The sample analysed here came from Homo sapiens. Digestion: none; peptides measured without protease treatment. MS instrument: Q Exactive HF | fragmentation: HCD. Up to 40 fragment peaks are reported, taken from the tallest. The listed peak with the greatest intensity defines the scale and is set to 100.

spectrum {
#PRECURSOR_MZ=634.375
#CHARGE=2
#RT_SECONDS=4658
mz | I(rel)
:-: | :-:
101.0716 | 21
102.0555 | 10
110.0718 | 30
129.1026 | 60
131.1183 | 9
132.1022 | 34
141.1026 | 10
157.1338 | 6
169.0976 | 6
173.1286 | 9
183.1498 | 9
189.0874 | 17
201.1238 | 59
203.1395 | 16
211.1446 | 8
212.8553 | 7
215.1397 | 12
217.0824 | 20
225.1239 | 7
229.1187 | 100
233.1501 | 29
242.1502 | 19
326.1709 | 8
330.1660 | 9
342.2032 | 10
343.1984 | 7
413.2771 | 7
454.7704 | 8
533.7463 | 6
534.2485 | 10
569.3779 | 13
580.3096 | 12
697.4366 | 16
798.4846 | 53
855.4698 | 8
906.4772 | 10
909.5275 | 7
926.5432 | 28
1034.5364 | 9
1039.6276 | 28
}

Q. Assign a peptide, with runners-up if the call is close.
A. VELQTQRPIAL
Estimated confidence: high
Not ruled out: n/a

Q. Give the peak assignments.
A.
101.07 → imm. Q
102.06 → imm. E
132.10 → y1
183.15 → int(PI-CO)
201.12 → a2
203.14 → y2
211.14 → int(PI)
229.12 → b2
242.15 → int(LQ)
342.20 → b3
343.20 → int(LQT)
413.28 → y4
454.77 → y8-H2O^2
569.38 → y5
697.44 → y6
798.48 → y7
855.47 → b7
926.54 → y8
1039.63 → y9

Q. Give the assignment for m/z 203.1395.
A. Ion y2 is the peak at m/z 203.1395: the last 2 residues (AL), charge 1+.